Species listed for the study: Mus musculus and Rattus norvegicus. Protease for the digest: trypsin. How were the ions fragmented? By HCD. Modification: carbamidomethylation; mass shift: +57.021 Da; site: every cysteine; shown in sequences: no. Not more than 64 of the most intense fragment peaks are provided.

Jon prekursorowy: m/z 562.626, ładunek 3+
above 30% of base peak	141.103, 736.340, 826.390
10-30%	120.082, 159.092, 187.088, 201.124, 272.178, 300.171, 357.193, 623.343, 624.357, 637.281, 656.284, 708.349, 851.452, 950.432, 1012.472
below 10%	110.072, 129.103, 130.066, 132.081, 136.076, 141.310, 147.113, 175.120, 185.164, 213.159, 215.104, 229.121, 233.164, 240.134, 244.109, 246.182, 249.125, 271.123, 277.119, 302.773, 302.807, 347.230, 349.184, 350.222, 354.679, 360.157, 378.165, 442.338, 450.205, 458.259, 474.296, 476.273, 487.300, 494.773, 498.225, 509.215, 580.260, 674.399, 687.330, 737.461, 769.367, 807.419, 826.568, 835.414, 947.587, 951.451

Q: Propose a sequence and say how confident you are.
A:
1. MRYEGVVDIFQ(+0.98)TVK (0.99)

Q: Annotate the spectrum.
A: 120.082: imm. F, 129.103: y(1)-H2O, 136.076: imm. Y, 147.113: y(1), 246.182: y(2), 271.123: b(2)-NH3, 347.230: y(3), 360.157: int. FQ(+0.98)T-H2O, 378.165: int. FQ(+0.98)T, 458.259: y(4)-H2O, 476.273: y(4), 580.260: b(4), 623.343: y(5), 637.281: b(5), 708.349: a(6), 736.340: b(6), 807.419: a(7), 835.414: b(7), 851.452: y(7)

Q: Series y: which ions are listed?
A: y1, y2, y3, y4, y5 and y7.

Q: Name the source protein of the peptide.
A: Receptor-type tyrosine-protein phosphatase S (Ptprs, B0V2N1, Mus musculus), residues 1859 to 1872; number of other genes with the same peptide: 5.

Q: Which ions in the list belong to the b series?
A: b4, b5, b6 and b7.